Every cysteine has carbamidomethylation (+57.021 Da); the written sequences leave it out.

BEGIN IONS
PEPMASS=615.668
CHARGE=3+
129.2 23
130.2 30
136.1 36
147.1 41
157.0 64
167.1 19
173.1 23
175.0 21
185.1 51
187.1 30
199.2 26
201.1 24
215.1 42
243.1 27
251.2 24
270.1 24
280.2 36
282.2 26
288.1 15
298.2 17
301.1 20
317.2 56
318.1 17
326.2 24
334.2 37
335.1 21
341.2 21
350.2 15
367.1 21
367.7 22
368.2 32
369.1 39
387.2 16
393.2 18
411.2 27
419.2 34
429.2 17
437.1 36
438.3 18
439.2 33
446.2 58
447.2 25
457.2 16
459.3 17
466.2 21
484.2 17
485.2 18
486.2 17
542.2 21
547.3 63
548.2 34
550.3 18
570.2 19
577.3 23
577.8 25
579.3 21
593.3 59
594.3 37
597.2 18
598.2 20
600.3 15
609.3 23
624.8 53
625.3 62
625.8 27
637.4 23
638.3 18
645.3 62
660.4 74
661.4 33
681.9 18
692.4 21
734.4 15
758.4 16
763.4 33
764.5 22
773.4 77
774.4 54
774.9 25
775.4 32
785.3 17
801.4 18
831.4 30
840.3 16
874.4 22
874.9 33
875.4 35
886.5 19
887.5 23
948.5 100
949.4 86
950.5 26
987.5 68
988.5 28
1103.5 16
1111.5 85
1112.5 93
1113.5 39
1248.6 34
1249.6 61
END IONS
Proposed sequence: PSLSVLHYGQAVFEGLK
How sure: 0.99
Modified residues: none
Calculated monoisotopic mass: 1843.9832 Da
Bond coverage: 13 of 16
Protein's organism: Trichodesmium erythraeum
Observed mass: 1843.982 Da
Order taken from the database: S4-V5, G9-Q10, G15-L16
Annotation: 147.1 is y1, 317.2 is y3, 446.2 is y4, 593.3 is y5, 692.4 is y6, 763.4 is y7, 948.5 is y9, 1111.5 is y10, 1248.6 is y11, 625.3 is y11(2+), 681.9 is y12(2+), 774.9 is y14(2+), 831.4 is y15(2+), 874.9 is y16(2+), 185.1 is b2, 298.2 is b3, 484.2 is b5, 597.2 is b6, 734.4 is b7, 367.7 is b7(2+), 577.3 is b11(2+), 243.1 is y2-NH3, 429.2 is y4-NH3, 167.1 is b2-H2O, 579.3 is b6-H2O, 157.0 is a2, 270.1 is a3, 136.1 is Imm-Y

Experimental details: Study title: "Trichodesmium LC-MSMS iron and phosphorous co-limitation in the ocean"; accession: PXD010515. Source species: Trichodesmium erythraeum IMS101. Sample conditions: strain: IMS101. Proteins were subjected to digestion with trypsin. Acquired on Orbitrap Fusion. Fragment m/z values are accurate only to about 0.5.